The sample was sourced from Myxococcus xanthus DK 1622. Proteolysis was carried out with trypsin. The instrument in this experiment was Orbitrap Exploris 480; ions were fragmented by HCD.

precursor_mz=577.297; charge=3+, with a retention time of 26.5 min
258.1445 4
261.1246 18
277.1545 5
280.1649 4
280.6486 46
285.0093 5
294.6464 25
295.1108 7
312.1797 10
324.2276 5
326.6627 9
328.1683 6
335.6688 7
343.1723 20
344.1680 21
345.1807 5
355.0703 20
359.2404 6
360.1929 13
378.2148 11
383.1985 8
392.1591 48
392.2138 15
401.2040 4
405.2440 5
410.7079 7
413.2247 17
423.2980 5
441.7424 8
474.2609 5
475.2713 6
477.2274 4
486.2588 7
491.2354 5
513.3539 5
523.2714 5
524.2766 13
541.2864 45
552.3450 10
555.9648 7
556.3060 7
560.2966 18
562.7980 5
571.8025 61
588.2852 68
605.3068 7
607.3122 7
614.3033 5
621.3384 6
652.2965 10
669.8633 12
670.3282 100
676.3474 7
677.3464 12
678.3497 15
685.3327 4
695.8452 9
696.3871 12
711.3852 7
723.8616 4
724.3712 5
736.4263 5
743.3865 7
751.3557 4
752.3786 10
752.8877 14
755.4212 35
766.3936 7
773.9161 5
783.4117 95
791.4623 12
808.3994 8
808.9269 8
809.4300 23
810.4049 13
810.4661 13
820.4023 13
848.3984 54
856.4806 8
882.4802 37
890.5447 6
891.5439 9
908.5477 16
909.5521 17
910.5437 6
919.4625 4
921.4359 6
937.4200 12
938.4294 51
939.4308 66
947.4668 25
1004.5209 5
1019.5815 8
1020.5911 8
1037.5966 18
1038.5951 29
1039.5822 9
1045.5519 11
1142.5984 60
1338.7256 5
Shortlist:
#1 PFM(ox)PVPYVIEQTHR [99%]
Mods: oxidation on M3; Matched intensity: 51%; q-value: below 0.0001; Protein's organism: Myxococcus xanthus
What each peak is: 261.12 = int PY, 295.11 = int FM(ox), 312.18 = y2, 326.66 = y5-H2O²⁺, 328.17 = b3-CH4SO, 335.67 = y5²⁺, 360.19 = int VPY, 383.20 = y6-H2O²⁺, 392.16 = b3, 392.21 = y6²⁺, 413.22 = y3, 441.74 = y7²⁺, 491.24 = int FM(ox)PV, 523.27 = y8²⁺, 541.29 = y4, 555.96 = parent-CH4SO³⁺, 562.80 = y9-H2O²⁺, 571.80 = y9²⁺, 588.29 = b5, 621.34 = y10²⁺, 669.86 = y11²⁺, 670.33 = y5, 685.33 = b6, 711.39 = y12-CH4SO²⁺, 743.39 = y12²⁺, 766.39 = y6-NH3, 783.41 = y6, 808.40 = y13-NH3²⁺, 820.40 = a7, 848.40 = b7, 882.48 = y7, 947.47 = b8, 1045.55 = y8, 1142.60 = y9, 1338.73 = y11